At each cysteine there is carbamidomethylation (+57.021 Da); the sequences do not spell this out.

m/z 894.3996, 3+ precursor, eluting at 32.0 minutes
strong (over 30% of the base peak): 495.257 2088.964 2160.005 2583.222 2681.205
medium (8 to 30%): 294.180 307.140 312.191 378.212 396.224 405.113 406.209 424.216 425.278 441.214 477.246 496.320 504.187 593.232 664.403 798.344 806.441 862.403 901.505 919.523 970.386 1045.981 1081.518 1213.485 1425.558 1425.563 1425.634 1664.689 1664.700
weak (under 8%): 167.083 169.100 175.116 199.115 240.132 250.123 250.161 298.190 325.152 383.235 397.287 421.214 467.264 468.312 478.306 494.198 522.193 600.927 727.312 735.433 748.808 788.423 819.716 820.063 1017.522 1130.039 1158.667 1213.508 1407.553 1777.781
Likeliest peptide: GS[Phospho]PTVAPTLLPAAPDGGEGDANGDHER 98%
Chemical formula: C108H170N33O45P
Theoretical neutral mass: 2680.1766 Da
Error: +0.1 ppm
Intensity explained: 52%
Cleavages seen: 14 of 26
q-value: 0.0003
Measured neutral mass: 2680.177 Da
Peaks accounted for:
| m/z | ion |
|---|---|
| 175.116 | y1 |
| 240.132 | int PAA |
| 294.180 | int PTL-H2O |
| 307.140 | y5(2+) |
| 312.191 | int PTL |
| 325.152 | b4-H3PO4 |
| 405.113 | b4-H2O |
| 424.216 | b5-H3PO4 |
| 425.278 | int PTLL |
| 441.214 | y3 |
| 494.198 | a5 |
| 495.257 | b6-H3PO4 |
| 504.187 | b5-H2O |
| 522.193 | b5 |
| 593.232 | b6 |
| 727.312 | y6 |
| 748.808 | y15(2+) |
| 798.344 | y7 |
| 806.441 | b9-H3PO4 |
| 919.523 | b10-H3PO4 |
| 970.386 | y9 |
| 1130.039 | y23(2+) |
| 1158.667 | b13-H3PO4 |
| 1213.485 | y12 |
| 1407.553 | y14-H2O |
| 1425.563 | y14 |
| 1664.689 | y17 |
| 1777.781 | y18 |
| 2088.964 | y21 |
| 2160.005 | y22 |

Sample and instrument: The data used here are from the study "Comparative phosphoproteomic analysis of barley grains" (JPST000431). Recorded for this sample: organism: Hordeum vulgare; material: seed embryo; extract: phosphopeptide enrichment (HAMMOC). Digestion protease: trypsin. Data were collected on TripleTOF 5600.